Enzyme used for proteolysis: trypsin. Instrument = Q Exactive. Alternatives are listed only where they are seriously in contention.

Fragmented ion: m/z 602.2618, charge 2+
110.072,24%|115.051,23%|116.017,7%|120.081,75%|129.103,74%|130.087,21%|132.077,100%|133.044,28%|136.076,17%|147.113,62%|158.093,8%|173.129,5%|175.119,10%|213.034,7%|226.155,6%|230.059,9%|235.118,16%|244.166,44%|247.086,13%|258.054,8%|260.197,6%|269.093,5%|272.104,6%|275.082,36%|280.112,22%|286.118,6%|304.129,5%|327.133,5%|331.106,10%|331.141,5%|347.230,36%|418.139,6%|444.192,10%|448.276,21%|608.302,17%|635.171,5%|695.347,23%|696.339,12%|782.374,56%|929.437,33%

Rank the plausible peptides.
{"NC(cam)FSSC(cam)TSLK": "99%"}

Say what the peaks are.
y1: 147.113
y2: 260.197
y3: 347.230
y4: 448.276
y5: 608.302
y6: 695.347
y7: 782.374
y8: 929.437
b2: 275.082
y1-H2O: 129.103
y1-NH3: 130.087
b2-NH3: 258.054
a2: 247.086
imm. F: 120.081
imm. C(cam): 133.044